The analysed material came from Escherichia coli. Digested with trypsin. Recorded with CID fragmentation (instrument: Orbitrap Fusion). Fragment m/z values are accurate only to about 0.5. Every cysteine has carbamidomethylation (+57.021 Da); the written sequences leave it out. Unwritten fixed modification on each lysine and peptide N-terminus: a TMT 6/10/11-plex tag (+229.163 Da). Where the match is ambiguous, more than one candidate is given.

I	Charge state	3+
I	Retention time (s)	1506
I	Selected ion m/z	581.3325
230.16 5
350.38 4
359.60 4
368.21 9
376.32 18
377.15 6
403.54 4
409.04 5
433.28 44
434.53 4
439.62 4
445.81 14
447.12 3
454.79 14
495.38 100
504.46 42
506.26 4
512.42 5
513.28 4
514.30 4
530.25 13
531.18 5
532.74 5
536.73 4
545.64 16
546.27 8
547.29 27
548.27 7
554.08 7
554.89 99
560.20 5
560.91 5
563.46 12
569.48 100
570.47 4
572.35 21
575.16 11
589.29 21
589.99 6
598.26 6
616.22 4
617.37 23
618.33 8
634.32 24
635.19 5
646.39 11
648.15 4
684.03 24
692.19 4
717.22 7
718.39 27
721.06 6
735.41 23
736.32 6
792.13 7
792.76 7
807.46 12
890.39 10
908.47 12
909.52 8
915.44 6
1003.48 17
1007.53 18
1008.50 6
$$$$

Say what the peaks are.
376.32 is y(1) +K; 433.28 is y(2) +G; 547.29 is y(3) +N; 634.32 is y(4) +S; 735.41 is y(5) +T; 368.21 is y(5)++; 807.46 is b(5); 908.47 is b(6) +T; 454.79 is b(6)++; 1007.53 is b(7) +V; 504.46 is b(7)++; 554.89 is b(8)++ +T; 598.26 is b(9)++ +S; 684.03 is b(11)++ +NG; 530.25 is y(3)-NH3; 617.37 is y(4)-NH3; 718.39 is y(5)-NH3; 445.81 is b(6)-H2O++; 495.38 is b(7)-H2O++; 646.39 is b(10)-H2O++; 589.29 is y(9)++ or b(9)-H2O++; 531.18 is y(3)-NH3 isotope; 548.27 is y(3) isotope; 618.33 is y(4)-NH3 isotope; 635.19 is y(4) isotope; 736.32 is y(5) isotope; 909.52 is b(6) isotope; 1008.50 is b(7) isotope

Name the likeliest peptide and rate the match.
1) FTSEITVTSNGK 99%

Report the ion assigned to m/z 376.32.
m/z 376.32 is identified as y(1), representing the last residue (K), charge 1+.

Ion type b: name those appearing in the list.
b5, b6, b7, b8, b9 and b11.

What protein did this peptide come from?
Phosphocarrier protein HPr (ptsH, P0AA06), residues 29 to 40.

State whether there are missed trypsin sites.
Zero.